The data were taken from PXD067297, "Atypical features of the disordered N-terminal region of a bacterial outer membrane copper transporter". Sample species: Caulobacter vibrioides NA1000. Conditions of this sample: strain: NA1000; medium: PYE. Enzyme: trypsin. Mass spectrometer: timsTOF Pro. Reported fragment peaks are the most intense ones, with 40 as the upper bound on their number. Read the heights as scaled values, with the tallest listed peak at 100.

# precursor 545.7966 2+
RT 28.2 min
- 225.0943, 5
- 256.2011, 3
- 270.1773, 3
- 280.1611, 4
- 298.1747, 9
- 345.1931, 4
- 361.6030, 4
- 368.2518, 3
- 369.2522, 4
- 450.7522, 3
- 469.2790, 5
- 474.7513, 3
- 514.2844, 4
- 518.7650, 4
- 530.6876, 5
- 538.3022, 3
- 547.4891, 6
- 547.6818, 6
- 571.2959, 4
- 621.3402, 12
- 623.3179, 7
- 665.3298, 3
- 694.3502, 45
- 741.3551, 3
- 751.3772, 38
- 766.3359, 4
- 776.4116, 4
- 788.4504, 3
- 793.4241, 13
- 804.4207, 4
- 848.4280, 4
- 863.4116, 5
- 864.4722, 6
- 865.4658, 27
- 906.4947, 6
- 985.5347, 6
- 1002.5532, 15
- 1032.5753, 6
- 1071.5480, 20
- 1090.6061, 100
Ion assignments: y5 623.3179; y6 +A 694.3502; y7 +V 793.4241; y8 +L 906.4947; b3 +SPL 298.1747; y9-H2O 985.5347; b3-H2O 280.1611; a3 270.1773
Leading candidate: SPLVAFNSQK
Conf.: 90%
Runners-up: n/a
Elemental formula: C49H79N13O15
Calculated monoisotopic mass: 1089.5819 Da
Mass error: -2.9 ppm
Explained intensity: 23%
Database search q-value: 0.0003
Protein match: YdhG-like domain-containing protein (CCNA_01383, A0A0H3C780)
Measured neutral mass: 1089.579 Da
Residues the ladder does not order: S1-P2, F6-K10